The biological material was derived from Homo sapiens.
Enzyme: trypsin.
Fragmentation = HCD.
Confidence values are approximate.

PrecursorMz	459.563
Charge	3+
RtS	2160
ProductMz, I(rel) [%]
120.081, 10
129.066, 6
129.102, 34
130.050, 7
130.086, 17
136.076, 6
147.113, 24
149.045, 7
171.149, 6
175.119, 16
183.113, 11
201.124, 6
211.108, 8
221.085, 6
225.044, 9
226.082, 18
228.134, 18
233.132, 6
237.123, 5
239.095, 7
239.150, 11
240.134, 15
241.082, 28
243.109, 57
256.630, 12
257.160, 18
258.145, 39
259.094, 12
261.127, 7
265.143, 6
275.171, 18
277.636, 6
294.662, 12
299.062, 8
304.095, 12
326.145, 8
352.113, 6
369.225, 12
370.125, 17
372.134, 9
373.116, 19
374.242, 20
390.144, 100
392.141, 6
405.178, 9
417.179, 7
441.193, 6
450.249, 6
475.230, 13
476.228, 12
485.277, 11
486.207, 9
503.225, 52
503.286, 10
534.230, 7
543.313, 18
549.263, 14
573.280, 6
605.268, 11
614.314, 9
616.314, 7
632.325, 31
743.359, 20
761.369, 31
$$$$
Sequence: NQM(ox)LIEEEVQK (prob. 0.99)
Formula: C57H97N15O22S | Calculated mass: 1375.6653 Da | Matched intensity: 66% | From protein: Ubiquitin carboxyl-terminal hydrolase isozyme L5 (UCHL5, Q9Y5K5) | Organism: Homo sapiens | Precursor neutral mass: 1375.667 Da | Order not shown by the fragments: N1-Q2
Fragment ions: 129.102 (y1-18) | 130.086 (y1-17) | 147.113 (y1) | 226.082 (b2-17) | 228.134 (int. VQ) | 233.132 (int. M(ox)L-28) | 241.082 (int. EE-18) | 243.109 (b2) | 257.160 (y2-18) | 258.145 (y2-17) | 259.094 (int. EE) | 261.127 (int. M(ox)L) | 275.171 (y2) | 326.145 (b3-64) | 372.134 (b3-18) | 373.116 (b3-17) | 374.242 (y3) | 390.144 (b3) | 475.230 (a4) | 485.277 (y4-18) | 486.207 (b4-17) | 503.225 (b4) | 503.286 (y4) | 614.314 (y5-18) | 616.314 (b5) | 632.325 (y5) | 743.359 (y6-18) | 761.369 (y6)